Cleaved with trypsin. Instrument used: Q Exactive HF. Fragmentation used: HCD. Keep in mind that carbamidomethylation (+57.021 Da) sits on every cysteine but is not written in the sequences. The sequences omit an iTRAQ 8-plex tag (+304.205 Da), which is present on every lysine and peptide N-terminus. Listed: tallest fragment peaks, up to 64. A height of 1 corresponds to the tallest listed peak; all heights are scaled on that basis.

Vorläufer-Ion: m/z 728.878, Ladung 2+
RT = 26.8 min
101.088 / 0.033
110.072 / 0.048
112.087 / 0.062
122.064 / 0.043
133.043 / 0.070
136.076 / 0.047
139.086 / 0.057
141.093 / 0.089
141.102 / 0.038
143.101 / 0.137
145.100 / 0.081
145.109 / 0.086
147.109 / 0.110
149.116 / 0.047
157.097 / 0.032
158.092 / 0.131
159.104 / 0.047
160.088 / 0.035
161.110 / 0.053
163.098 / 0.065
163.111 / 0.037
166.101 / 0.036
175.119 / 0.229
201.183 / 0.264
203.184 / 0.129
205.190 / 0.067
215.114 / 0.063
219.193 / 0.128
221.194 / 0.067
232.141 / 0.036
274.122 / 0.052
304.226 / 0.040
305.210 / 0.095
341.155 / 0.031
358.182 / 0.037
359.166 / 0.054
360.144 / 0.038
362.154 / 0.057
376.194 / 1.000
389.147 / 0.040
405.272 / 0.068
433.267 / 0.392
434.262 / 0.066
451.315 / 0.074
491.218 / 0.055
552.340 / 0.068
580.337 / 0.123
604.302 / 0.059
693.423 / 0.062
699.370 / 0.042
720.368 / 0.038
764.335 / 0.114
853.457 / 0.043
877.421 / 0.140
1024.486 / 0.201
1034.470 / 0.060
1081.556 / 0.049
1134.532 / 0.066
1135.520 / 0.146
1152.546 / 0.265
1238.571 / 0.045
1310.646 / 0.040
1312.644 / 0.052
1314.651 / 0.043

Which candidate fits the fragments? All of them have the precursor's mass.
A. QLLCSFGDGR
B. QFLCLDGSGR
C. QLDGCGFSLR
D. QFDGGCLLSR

Selected: B, QFLCLDGSGR. Count of matched b and y ions: 4 for A, 13 for B, 3 for C and 5 for D.

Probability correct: 99%
Peak annotations: 112.087: R-NH3 immonium | 133.043: C(cam) immonium | 158.092: y1-NH3+ | 175.119: y1+ | 215.114: y2-NH3+ | 232.141: y2+ | 274.122: internal LC | 305.210: intact tag | 358.182: y4-H2O+ | 359.166: y4-NH3+ | 376.194: y4+ | 389.147: internal CLD | 405.272: a1+ | 433.267: b1+ | 491.218: y5+ | 552.340: a2+ | 580.337: b2+ | 604.302: y6+ | 693.423: b3+ | 720.368: parent-NH3++ | 764.335: y7+ | 853.457: b4+ | 877.421: y8+ | 1024.486: y9+ | 1081.556: b6+